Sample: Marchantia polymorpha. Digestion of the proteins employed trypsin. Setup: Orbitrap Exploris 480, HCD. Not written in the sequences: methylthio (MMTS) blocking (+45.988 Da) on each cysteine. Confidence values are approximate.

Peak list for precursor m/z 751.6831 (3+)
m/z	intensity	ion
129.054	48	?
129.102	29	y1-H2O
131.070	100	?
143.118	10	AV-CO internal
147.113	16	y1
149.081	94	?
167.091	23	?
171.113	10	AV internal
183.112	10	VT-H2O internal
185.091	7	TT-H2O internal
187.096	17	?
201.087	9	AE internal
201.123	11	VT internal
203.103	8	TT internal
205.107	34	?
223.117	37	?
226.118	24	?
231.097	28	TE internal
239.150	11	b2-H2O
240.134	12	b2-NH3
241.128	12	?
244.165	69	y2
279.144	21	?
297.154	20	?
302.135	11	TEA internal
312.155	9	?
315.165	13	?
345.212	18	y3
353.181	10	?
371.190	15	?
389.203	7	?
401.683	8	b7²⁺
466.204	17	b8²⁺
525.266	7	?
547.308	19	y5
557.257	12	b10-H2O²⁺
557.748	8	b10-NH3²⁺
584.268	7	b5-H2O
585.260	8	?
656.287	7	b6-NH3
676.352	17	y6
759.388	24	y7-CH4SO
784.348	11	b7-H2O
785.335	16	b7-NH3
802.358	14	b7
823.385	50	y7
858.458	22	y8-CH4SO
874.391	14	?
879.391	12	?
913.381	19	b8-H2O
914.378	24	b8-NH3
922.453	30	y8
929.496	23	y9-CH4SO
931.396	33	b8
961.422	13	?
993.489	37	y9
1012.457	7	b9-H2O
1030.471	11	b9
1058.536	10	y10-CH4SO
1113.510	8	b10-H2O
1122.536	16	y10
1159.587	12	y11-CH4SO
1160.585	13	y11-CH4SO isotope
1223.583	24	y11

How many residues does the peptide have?
Peptide length = 20 residues.

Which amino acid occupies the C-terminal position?
Lysine, symbol K.

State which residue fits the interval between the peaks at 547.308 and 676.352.
Between the peaks lies a gap of 129.044, matching glutamate (E), for which the residue mass is 129.043.

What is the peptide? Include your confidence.
QKTEDAEEVTEAVM[Oxidation]ETTTPK
ID confidence: 0.99